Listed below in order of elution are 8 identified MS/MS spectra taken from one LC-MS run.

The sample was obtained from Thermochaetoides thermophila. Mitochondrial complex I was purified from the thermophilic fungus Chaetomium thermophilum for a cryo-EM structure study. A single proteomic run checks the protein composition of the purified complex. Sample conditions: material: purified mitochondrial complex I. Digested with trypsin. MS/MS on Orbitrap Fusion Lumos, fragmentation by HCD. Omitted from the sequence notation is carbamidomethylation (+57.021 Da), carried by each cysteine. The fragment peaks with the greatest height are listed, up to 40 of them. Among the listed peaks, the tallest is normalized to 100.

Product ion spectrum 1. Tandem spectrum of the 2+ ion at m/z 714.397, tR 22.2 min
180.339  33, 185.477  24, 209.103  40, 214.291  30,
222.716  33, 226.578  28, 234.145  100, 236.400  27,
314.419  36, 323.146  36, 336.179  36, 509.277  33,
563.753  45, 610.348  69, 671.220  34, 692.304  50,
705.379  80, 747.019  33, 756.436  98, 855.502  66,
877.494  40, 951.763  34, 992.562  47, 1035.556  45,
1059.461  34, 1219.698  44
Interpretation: AHNIHVPVQKER
Conf.: 90%
Molecular formula: C62H102N22O17
Cleavage: one end was not made by the enzyme
Identified fragments:
756.436 → y6
855.502 → y7
992.562 → y8
1219.698 → y10
610.348 → y10^2
209.103 → b2
323.146 → b3

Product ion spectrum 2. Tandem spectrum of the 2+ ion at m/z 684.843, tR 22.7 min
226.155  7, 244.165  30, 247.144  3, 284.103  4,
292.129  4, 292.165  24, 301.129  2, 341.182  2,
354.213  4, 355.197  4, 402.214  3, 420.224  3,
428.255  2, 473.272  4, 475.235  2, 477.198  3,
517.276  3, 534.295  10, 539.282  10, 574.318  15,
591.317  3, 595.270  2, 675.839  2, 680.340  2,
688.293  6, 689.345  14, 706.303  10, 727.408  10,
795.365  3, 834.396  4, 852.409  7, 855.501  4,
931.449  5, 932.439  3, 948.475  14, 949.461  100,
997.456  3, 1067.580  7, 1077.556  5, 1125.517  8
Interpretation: GAYKPYN(+0.98)TTQPK
Conf.: 99%
Molecular formula: C62H93N15O20
Identified fragments:
244.165 → y2
473.272 → y4
574.318 → y5
689.345 → y6
852.409 → y7
949.461 → y8
475.235 → y8^2
1077.556 → y9
539.282 → y9^2
292.129 → b3
420.224 → b4
517.276 → b5
680.340 → b6
795.365 → b7
997.456 → b9
1125.517 → b10
226.155 → y2-H2O
354.213 → y3-H2O
355.197 → y3-NH3
834.396 → y7-H2O
931.449 → y8-H2O
932.439 → y8-NH3
402.214 → b4-H2O
675.839 → p-H2O^2
292.165 → int. YK
477.198 → int. PYN(+0.98)T
706.303 → int. PYN(+0.98)TTQ

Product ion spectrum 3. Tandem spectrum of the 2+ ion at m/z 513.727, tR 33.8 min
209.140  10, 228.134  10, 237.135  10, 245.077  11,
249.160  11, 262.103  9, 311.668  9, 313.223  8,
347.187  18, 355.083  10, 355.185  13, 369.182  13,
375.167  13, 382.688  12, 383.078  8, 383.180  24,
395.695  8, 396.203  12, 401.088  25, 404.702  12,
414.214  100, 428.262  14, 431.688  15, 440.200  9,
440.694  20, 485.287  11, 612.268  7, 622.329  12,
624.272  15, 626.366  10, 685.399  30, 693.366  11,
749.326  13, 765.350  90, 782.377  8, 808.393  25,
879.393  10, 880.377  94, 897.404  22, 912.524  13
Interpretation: YLHVLDDQ and an aluminium ion in place of three protons (+23.958 Da), position not fixed by the fragments
Conf.: 90%
Identified fragments:
262.103 → y2
401.088 → y3
414.214 → b3
626.366 → b5
765.350 → b6
383.180 → b6^2
880.377 → b7
440.694 → b7^2
245.077 → y2-NH3
383.078 → y3-H2O
396.203 → b3-H2O
431.688 → b7-H2O^2
249.160 → a2
209.140 → int. HV-CO
237.135 → int. HV

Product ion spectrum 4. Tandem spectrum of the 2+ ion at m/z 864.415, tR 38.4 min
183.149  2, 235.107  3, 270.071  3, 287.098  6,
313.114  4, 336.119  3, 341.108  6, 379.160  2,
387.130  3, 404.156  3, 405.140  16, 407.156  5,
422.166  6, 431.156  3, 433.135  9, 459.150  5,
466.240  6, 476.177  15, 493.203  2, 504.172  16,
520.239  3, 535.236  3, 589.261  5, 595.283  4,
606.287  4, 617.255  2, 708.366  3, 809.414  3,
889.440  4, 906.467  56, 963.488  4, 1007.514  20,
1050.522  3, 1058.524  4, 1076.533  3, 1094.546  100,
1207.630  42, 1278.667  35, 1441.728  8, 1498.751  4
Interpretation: NN(+0.98)GYAISTPTLEQYR
Conf.: 99%
Molecular formula: C75H114N20O27
Identified fragments:
466.240 → y3
595.283 → y4
708.366 → y5
809.414 → y6
906.467 → y7
1007.514 → y8
1094.546 → y9
1207.630 → y10
1278.667 → y11
1441.728 → y12
1498.751 → y13
287.098 → b3
889.440 → y7-NH3
1076.533 → y9-H2O
270.071 → b3-NH3
433.135 → b4-NH3
504.172 → b5-NH3
617.255 → b6-NH3
235.107 → int. YA
336.119 → int. N(+0.98)GY
407.156 → int. N(+0.98)GYA

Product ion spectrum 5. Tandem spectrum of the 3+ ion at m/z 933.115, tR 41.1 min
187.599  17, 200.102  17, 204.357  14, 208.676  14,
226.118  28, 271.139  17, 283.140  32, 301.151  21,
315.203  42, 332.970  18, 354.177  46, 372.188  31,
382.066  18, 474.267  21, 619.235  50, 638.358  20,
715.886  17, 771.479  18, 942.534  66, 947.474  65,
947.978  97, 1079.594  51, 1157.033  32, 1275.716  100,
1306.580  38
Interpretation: TAAGALCEEPQDYDPVHGNAILAIDR selected as M+1
Conf.: 90%
Molecular formula: C119H186N34O42S
Identified fragments:
474.267 → y4
771.479 → y7
942.534 → y9
1079.594 → y10
1275.716 → y12
638.358 → y12^2
947.474 → y17^2
301.151 → b4
372.188 → b5
226.118 → b3-H2O
283.140 → b4-H2O
354.177 → b5-H2O
200.102 → int. AAG
271.139 → int. AAGA
619.235 → int. PQDYD
947.978 → y17^2+i

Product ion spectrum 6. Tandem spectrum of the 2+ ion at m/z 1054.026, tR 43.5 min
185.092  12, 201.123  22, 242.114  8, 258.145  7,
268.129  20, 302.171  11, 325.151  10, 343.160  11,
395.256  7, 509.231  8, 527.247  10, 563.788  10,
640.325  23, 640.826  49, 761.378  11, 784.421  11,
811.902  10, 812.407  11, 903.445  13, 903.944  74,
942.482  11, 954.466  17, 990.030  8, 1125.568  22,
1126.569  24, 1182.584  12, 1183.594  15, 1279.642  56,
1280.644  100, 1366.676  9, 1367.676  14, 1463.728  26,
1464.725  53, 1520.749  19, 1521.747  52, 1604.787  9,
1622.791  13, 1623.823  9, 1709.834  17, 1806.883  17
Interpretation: SITPSTGPSPGPSGTFNSLFR
Conf.: 90%
Molecular formula: C93H143N25O31
Cleavage: one end was not made by the enzyme
Identified fragments:
1125.568 → y10
1182.584 → y11
1279.642 → y12
640.325 → y12^2
1366.676 → y13
1463.728 → y14
1520.749 → y15
903.445 → y18^2
201.123 → b2
302.171 → b3
242.114 → int. GPS
343.160 → int. PSTG
527.247 → int. PSTGPS
1126.569 → y10+i
1183.594 → y11+i
1367.676 → y13+i

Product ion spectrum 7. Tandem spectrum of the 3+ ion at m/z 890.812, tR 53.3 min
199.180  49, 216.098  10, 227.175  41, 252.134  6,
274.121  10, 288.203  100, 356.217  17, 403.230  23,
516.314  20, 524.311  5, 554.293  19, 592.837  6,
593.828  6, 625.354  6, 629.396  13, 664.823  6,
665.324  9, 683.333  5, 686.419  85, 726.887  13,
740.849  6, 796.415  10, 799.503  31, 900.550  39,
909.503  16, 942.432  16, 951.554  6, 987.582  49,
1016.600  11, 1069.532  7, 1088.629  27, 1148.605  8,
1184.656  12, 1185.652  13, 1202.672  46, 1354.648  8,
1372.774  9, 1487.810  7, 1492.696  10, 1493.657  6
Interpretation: IIEPATGNICLDGLNTSTIGLLDLR selected as M+1
Conf.: 99%
Molecular formula: C115H197N31O39S
Identified fragments:
288.203 → y2
403.230 → y3
516.314 → y4
629.396 → y5
686.419 → y6
799.503 → y7
900.550 → y8
987.582 → y9
1088.629 → y10
1202.672 → y11
1372.774 → y13
1487.810 → y14
227.175 → b2
356.217 → b3
524.311 → b5
625.354 → b6
796.415 → b8
909.503 → b9
1069.532 → b10
1184.656 → y11-H2O
1185.652 → y11-NH3
592.837 → y11-H2O^2
1148.605 → y22-H2O^2
199.180 → a2
216.098 → int. NT
274.121 → int. IC
554.293 → int. PATGNI

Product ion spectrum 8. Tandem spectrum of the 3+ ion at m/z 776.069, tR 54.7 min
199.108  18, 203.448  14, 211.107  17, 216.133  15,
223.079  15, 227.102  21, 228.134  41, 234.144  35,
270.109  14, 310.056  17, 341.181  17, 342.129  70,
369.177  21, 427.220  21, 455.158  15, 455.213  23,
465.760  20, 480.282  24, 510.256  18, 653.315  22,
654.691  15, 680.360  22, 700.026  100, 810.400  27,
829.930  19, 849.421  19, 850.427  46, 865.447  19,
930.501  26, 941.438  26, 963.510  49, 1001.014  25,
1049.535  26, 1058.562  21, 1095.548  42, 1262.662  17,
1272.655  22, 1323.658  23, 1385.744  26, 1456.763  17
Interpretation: INPN(+0.98)GVAAMALDVQHLAEFVSK selected as M+1
Conf.: 90%
Molecular formula: C103H165N27O32S
Identified fragments:
234.144 → y2
480.282 → y4
680.360 → y6
930.501 → y8
465.760 → y8^2
1058.562 → y9
1272.655 → y11
1385.744 → y12
1456.763 → y13
829.930 → y15^2
865.447 → y16^2
1001.014 → y19^2
1049.535 → y20^2
700.026 → y20^3
228.134 → b2
216.133 → y2-H2O
211.107 → b2-NH3
850.427 → b17-NH3^2
270.109 → int. PN(+0.98)G
369.177 → int. PN(+0.98)GV